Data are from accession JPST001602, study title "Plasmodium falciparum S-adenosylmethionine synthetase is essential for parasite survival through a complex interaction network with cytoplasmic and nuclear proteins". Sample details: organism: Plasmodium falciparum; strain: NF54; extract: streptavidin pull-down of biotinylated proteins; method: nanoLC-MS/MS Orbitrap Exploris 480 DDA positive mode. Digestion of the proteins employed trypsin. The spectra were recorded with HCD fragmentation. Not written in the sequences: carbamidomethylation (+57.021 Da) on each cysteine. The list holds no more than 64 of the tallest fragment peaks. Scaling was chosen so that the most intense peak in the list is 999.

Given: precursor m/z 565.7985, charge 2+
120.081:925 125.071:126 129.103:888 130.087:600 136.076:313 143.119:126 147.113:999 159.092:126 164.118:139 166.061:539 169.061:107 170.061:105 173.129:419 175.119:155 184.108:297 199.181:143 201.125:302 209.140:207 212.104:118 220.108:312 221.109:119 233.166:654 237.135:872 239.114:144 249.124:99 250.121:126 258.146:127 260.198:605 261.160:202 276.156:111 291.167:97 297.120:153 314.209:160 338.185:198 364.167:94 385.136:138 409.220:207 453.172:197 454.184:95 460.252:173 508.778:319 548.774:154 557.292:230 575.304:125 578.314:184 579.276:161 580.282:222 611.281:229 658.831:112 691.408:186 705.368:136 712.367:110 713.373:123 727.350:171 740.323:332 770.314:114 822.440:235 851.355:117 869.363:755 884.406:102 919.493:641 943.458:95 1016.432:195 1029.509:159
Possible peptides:
* NPPMISTVGSK (very high)
Modifications: none
Molecular formula: C48H83N13O16S
Calculated monoisotopic mass: 1129.5801 Da
Bonds covered: 7 of 10
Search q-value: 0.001
Precursor neutral mass: 1129.582 Da
Order taken from the database: S6-V8, G9-S10
Annotation: 129.103 [y1-H2O], 130.087 [y1-NH3], 147.113 [y1], 184.108 [a2], 212.104 [b2], 237.135 [y5-H2O 2+], 258.146 [TVG internal], 291.167 [y3], 460.252 [y9 2+], 508.778 [y10 2+], 557.292 [parent-NH3 2+], 578.314 [y6], 691.408 [y7], 822.440 [y8], 919.493 [y9]